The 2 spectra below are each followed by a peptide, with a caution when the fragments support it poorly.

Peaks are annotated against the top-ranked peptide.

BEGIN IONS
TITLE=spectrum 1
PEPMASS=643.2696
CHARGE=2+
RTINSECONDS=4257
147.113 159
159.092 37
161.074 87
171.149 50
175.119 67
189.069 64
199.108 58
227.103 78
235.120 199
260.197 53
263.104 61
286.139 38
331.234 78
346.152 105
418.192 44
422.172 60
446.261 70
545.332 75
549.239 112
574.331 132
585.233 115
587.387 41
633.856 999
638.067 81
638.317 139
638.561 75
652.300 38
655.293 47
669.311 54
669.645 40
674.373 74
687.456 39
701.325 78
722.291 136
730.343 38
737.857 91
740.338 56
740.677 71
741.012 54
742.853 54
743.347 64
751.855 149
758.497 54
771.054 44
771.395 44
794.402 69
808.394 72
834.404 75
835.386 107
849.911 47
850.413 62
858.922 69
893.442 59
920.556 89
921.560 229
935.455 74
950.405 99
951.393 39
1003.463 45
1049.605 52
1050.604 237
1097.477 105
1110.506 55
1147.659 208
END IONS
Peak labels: 147.113 (y1); 422.172 (y3); 585.233 (y4); 722.291 (y5); 418.192 (y6(2+)); 950.405 (y7); 1097.477 (y8); 549.239 (y8(2+)); 189.069 (b2); 161.074 (a2)
Peptide matches: {"GMFDLHYC[Carbamidomethyl]DK": 0.99}

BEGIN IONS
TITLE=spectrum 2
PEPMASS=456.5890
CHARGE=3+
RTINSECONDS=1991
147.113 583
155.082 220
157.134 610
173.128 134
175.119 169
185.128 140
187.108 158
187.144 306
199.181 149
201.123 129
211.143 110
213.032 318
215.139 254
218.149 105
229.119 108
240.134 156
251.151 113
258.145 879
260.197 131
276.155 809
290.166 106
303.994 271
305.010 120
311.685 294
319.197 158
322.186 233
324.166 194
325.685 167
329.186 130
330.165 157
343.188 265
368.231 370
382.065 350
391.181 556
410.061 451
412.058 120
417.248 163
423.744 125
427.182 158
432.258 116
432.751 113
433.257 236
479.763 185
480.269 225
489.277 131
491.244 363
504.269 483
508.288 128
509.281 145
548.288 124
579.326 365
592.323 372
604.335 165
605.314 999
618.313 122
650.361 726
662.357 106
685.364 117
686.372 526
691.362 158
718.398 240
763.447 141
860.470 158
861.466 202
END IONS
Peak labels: 147.113 (y1); 276.155 (y2); 391.181 (y3); 504.269 (y4); 605.314 (y5); 718.398 (y6); 860.470 (y8); 592.323 (y10(2+)); 185.128 (b2); 322.186 (b3); 508.288 (b4); 579.326 (b5); 290.166 (b5(2+)); 650.361 (b6); 325.685 (b6(2+)); 763.447 (b7); 432.751 (b8(2+)); 258.145 (y2-H2O); 423.744 (b8-H2O(2+)); 157.134 (a2); 187.144 (LT-CO internal); 201.123 (ID-CO internal); 215.139 (LT internal); 229.119 (ID internal); 251.151 (LH internal); 324.166 (HK[Carboxymethyl] internal); 330.165 (TID internal)
Peptide matches: {"ALHK[Carboxymethyl]AALTIDEK": 0.75, "other": 0.25}

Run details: Biological source: Bos taurus. Sample details: material: testes parenchyma. The peptides come from proteins digested with trypsin. Spectra from Q Exactive, fragmentation method HCD.